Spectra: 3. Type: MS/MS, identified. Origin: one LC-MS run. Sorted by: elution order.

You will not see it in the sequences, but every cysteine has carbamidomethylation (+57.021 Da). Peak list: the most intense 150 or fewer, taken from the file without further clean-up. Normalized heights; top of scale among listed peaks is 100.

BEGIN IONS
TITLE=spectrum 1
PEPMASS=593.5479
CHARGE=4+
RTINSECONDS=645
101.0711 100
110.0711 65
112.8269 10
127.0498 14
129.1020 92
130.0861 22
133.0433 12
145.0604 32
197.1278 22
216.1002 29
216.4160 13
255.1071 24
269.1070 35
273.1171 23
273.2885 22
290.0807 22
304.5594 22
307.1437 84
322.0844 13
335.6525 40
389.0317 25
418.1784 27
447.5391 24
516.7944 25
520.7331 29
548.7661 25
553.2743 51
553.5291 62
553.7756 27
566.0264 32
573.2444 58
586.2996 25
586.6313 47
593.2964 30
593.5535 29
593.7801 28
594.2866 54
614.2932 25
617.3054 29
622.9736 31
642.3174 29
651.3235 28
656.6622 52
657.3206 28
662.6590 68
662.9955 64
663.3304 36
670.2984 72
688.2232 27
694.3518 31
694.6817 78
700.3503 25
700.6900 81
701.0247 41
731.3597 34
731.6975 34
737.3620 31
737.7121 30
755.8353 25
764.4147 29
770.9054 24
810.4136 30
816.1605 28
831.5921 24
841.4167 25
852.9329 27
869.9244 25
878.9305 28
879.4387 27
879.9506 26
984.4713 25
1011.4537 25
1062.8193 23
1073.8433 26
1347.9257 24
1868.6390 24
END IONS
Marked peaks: 307.14 -> y2+; 573.24 -> y4+; 670.30 -> y5+; 335.65 -> y5++; 984.47 -> y8+; 810.41 -> y13++; 878.93 -> y14++; 586.30 -> y14+++; 662.66 -> y16+++; 700.35 -> y17+++; 145.06 -> b2+; 273.12 -> b3+; 694.35 -> b12++; 129.10 -> y1-H2O+; 130.09 -> y1-NH3+; 418.18 -> y3-H2O+; 737.36 -> y12-H2O++; 869.92 -> y14-H2O++; 127.05 -> b2-H2O+; 255.11 -> b3-H2O+; 101.07 -> Imm-Q; 110.07 -> Imm-H; 133.04 -> Imm-C(cam); 586.63 -> y14+++ iso1; 663.00 -> y16+++ iso1; 663.33 -> y16+++ iso2; 879.44 -> y14++ iso1
Candidate sequences: {"GSQLTQHQRIHTGEKPHECK": 0.90}
Mods: only the fixed ones
Precursor mass error: +0.6 ppm
Cleavages seen: 9 of 19
Residues whose order the peaks leave open: G1-S2, T5-Q6, Q8-T12, G13-K15, H17-E18, C19-K20

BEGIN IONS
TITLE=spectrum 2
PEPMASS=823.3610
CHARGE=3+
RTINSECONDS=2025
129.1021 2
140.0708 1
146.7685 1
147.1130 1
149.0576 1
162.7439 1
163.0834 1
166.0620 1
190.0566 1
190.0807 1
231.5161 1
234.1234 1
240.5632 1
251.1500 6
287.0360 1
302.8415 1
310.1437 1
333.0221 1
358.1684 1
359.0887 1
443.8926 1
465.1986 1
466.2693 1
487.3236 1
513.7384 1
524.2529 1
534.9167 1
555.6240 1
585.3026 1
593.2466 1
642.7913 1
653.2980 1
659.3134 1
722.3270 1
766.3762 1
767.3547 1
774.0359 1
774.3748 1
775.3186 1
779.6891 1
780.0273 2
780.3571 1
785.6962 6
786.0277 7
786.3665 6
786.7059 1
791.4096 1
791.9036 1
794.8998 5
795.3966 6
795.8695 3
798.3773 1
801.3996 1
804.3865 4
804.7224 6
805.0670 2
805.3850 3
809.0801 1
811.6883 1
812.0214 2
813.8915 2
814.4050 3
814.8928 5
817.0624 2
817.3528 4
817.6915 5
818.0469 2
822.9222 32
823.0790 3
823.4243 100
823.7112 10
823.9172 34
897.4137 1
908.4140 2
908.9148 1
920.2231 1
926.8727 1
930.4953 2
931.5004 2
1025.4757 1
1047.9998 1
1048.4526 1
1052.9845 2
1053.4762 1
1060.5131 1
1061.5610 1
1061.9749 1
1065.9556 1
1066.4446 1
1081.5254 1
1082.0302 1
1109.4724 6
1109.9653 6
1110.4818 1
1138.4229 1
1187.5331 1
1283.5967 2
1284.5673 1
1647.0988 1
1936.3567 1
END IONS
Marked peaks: 147.11 -> y1+; 1283.60 -> y10+; 908.41 -> y14++; 1065.96 -> y17++; 1109.47 -> y18++; 251.15 -> b2+; 524.25 -> b5+; 653.30 -> b6+; 897.41 -> b8+; 1025.48 -> b9+; 593.25 -> b10++; 129.10 -> y1-H2O+; 817.35 -> prec-H2O+++; 817.69 -> prec-H2O+++ iso1; 908.91 -> y14++ iso1; 1109.97 -> y18++ iso1
Candidate sequences: {"LHSGEEPFQCPECDKSFSWK": 0.90}
Mods: only the fixed ones
Precursor mass error: +1.6 ppm
Cleavages seen: 8 of 19
Residues whose order the peaks leave open: L1-H2, G4-E5, P7-F8, P11-W19

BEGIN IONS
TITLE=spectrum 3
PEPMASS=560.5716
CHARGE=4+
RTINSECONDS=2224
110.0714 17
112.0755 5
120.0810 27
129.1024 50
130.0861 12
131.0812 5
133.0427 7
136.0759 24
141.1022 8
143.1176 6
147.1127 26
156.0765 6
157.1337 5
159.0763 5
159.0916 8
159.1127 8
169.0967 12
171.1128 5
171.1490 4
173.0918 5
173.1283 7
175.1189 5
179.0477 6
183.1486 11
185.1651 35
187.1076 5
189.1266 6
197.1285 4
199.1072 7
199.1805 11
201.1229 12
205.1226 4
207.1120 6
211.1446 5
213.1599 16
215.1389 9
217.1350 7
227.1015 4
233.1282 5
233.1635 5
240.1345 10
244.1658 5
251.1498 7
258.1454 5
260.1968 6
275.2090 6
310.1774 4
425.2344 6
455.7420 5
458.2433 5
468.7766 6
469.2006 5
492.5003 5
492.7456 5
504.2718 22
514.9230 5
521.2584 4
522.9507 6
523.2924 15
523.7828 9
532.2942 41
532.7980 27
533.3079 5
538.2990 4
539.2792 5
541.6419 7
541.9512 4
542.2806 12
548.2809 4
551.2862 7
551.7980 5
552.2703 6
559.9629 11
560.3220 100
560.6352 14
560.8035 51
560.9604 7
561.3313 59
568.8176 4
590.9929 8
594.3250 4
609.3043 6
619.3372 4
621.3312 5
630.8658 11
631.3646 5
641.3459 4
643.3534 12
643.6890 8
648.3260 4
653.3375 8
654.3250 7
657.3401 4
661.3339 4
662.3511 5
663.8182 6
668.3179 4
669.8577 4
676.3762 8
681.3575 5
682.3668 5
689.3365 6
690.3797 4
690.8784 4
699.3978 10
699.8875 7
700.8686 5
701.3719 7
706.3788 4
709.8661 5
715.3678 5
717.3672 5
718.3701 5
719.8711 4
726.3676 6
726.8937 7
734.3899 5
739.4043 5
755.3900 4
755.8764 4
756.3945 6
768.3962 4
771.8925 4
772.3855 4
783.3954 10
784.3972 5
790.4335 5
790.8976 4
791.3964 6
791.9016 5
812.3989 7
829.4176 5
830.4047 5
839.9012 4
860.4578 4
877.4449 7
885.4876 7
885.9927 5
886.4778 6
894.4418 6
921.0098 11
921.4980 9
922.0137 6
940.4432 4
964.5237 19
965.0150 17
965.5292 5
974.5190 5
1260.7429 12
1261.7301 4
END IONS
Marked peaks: 147.11 -> y1+; 260.20 -> y2+; 468.78 -> y8++; 1260.74 -> y11+; 630.87 -> y11++; 699.40 -> y12++; 885.49 -> y15++; 921.01 -> y16++; 964.52 -> y17++; 643.35 -> y17+++; 676.38 -> y18+++; 213.16 -> b2+; 129.10 -> y1-H2O+; 130.09 -> y1-NH3+; 185.17 -> a2+; 240.13 -> int VSA-H2O; 258.15 -> int VSA; 110.07 -> Imm-H; 136.08 -> Imm-Y; 631.36 -> y11++ iso1; 643.69 -> y17+++ iso1; 885.99 -> y15++ iso1
Candidate sequences: {"LVVSAMQLHPVQGQKLSYIK": 0.90}
Mods: none
Precursor mass error: +0.6 ppm
Cleavages seen: 9 of 19
Residues whose order the peaks leave open: L1-V2, M6-L8, P10-Q12, G13-Y18

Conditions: Recorded for this sample: run type: standard. Fragmentation method: HCD. Source: synthetic peptides.